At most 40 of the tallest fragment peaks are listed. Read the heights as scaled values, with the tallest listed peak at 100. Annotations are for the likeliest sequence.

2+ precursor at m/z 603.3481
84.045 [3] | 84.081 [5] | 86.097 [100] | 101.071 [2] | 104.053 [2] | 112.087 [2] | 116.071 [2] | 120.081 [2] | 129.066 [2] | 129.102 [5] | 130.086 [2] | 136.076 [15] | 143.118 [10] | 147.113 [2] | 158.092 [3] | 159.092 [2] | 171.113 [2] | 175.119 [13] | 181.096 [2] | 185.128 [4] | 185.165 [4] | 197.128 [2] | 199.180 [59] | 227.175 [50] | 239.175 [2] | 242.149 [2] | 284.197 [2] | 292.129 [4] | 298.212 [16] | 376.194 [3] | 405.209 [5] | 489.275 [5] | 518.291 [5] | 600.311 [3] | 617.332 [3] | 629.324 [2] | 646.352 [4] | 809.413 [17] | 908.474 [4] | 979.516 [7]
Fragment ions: y1 +R 175.119 | y3 +TE 405.209 | y4 +L 518.291 | y5 +Q 646.352 | y6 +Y 809.413 | y7 +V 908.474 | y8 +A 979.516 | b2 +LL 227.175 | b3 +A 298.212 | y1-NH3 158.092 | y5-NH3 629.324 | a2 199.180 | AV-CO internal 143.118 | AV internal 171.113 | LA internal 185.128 | QL internal 242.149 | LAV internal 284.197 | YQ internal 292.129 | imm. E-H2O 84.045 | imm. L/I 86.097 | imm. Q 101.071 | imm. R-NH3 112.087 | imm. Y 136.076
Likeliest peptide: LLAVYQLTER, confident, 99%
Elemental formula: C55H92N14O16 | Theoretical neutral mass: 1204.6816 Da | Precursor error: +0.1 ppm | Bonds covered: 7 of 9 | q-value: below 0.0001 | Protein: Uncharacterized protein (BG04_3618, A0A0B6AQL0) | Position in protein: 264-273 | Taxon: Priestia megaterium | Observed mass: 1204.682 Da | Stretches of unproven order: T8-E9

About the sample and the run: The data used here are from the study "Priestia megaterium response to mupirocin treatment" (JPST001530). organism=Priestia megaterium NBRC 15308 = ATCC 14581. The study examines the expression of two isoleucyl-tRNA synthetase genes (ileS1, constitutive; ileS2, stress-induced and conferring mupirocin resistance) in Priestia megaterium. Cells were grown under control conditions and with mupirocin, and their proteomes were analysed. The sample: strain: NBRC 15308 (ATCC 14581). enzyme=trypsin. These spectra were measured on Q Exactive.